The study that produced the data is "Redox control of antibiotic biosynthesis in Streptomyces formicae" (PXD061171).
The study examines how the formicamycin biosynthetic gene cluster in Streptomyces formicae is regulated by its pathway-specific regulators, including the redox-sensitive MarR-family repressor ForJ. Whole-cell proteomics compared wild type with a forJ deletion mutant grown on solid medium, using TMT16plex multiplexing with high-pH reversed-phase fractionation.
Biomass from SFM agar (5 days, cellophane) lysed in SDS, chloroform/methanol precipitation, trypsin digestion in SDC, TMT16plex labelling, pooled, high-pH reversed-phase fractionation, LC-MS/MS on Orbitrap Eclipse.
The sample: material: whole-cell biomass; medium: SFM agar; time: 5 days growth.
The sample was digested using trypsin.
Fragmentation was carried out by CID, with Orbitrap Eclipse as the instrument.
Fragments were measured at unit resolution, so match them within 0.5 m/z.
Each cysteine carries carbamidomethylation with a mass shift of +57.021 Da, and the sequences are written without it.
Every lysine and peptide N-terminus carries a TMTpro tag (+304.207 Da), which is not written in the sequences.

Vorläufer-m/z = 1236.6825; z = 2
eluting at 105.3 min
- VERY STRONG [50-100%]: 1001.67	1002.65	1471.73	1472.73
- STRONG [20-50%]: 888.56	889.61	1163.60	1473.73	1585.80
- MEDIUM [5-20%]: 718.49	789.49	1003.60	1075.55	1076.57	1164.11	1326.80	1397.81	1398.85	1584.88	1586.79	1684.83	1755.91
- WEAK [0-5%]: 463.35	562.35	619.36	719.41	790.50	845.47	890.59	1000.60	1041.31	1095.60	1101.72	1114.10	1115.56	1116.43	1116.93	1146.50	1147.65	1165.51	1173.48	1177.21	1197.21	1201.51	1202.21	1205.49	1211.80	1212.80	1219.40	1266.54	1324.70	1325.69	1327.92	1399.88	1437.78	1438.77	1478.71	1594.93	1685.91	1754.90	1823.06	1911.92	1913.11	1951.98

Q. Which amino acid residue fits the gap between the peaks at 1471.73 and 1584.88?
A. Gap: 113.15 | Match: leucine or isoleucine (L/I) | Residue mass: 113.08

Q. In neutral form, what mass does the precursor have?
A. 2471.350 Da, obtained as 2 × (m/z − 1.00728).

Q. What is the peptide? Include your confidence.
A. SAVGVAVLPLDAPVEVEFQVE [0.99]

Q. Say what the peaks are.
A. 1075.55: y(9), 1146.50: y(10), 1471.73: y(13), 1584.88: y(14), 1754.90: y(16), 463.35: b(2), 562.35: b(3), 619.36: b(4), 718.49: b(5), 789.49: b(6), 888.56: b(7), 1001.67: b(8), 1211.80: b(10), 1326.80: b(11), 1397.81: b(12), 719.41: b(5) isotope, 790.50: b(6) isotope, 889.61: b(7) isotope, 1002.65: b(8) isotope, 1212.80: b(10) isotope, 1327.92: b(11) isotope